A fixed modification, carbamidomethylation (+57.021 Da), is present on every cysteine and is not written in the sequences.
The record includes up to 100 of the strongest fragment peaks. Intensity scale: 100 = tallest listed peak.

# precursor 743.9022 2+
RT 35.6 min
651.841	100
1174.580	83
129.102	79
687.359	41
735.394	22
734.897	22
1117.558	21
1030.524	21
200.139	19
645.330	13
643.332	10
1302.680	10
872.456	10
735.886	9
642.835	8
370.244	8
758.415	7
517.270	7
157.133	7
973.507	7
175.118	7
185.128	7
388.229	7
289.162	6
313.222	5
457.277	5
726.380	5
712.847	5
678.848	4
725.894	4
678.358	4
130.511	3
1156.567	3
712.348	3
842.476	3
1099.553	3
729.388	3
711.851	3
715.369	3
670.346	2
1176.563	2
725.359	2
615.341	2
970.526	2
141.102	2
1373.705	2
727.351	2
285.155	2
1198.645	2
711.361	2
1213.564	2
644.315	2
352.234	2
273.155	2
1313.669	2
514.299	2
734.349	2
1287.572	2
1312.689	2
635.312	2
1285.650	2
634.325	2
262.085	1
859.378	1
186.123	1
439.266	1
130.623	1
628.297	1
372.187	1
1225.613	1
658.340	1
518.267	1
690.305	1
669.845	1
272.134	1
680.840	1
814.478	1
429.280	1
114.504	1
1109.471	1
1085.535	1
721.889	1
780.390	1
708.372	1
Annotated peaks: a2 (157.133) | y1 (175.118) | b2 (185.128) | internal KG (186.123) | internal AK (200.139) | y2-NH3 (272.134) | internal KGS (273.155) | y2 (289.162) | b3 (313.222) | b4-H2O (352.234) | b4 (370.244) | y3 (388.229) | a5 (429.280) | b5-H2O (439.266) | b5 (457.277) | b6 (514.299) | y4 (517.270) | b7 (615.341) | y12-H2O++ (642.835) | y12-NH3++ (643.332) | y5 (645.330) | y12++ (651.841) | y13-H2O++ (678.358) | y13-NH3++ (678.848) | y13++ (687.359) | b8 (729.388) | precursor-H2O++ (734.897) | precursor-NH3++ (735.394) | y6 (758.415) | a9 (814.478) | b9 (842.476) | y7 (872.456) | b10 (970.526) | y8 (973.507) | y9 (1030.524) | y10 (1117.558) | y11-H2O (1156.567) | y11 (1174.580) | b12 (1198.645) | y12-NH3 (1285.650) | y12 (1302.680) | b13 (1312.689) | y13 (1373.705)
Peptide call: IAKGSGTNIQEVNR
Conf.: 99%
Elemental formula: C61H107N21O22
Share of listed intensity explained: 75%
Cleavages seen: 13 of 13
From protein: Signal recognition particle protein (ffh, A0A139KM24)
Taxon: Bacteroides intestinalis
Precursor neutral mass: 1485.790 Da
Stretches of unproven order: none

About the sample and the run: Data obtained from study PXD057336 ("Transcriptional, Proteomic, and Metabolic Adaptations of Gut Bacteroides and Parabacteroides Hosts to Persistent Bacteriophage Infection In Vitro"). Proteins were proteolysed with trypsin. Which instrument and fragmentation? Orbitrap Exploris 480 and HCD.